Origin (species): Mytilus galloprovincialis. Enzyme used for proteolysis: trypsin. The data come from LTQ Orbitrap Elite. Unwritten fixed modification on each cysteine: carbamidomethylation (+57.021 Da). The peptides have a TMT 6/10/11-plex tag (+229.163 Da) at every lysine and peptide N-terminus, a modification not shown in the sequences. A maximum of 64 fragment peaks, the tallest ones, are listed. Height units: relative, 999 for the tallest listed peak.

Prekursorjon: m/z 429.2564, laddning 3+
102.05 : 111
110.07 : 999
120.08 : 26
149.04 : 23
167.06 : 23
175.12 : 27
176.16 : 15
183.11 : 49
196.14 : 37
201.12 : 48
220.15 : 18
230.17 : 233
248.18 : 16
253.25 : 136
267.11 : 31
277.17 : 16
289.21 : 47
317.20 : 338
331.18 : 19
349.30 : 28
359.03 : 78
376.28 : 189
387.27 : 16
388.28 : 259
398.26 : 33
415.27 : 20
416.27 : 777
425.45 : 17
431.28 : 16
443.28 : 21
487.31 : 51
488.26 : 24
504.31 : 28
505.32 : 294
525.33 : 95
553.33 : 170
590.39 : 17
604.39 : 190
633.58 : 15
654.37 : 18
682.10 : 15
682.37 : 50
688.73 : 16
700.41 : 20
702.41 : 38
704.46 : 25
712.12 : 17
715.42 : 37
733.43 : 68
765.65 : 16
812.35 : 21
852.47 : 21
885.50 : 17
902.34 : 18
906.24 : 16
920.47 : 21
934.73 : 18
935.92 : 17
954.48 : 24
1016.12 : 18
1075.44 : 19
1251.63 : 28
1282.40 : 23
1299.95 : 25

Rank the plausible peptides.
SVHEVEK, secure

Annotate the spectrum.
{"102.05": "immonium E", "110.07": "immonium H", "230.17": "cleaved tag", "267.11": "internal HE", "277.17": "b3 2+", "289.21": "a1", "317.20": "b1", "376.28": "y1", "388.28": "a2", "398.26": "b2-H2O", "416.27": "b2", "487.31": "y2-H2O", "505.32": "y2", "525.33": "a3", "553.33": "b3", "604.39": "y3", "654.37": "a4", "682.37": "b4", "715.42": "y4-H2O", "733.43": "y4", "852.47": "y5-H2O"}

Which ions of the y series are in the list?
y1, y2, y3 and y4.

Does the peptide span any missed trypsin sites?
It has none.

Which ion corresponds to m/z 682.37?
The peak at m/z 682.37 belongs to b4, i.e. the first 4 residues (SVHE), charge 1+.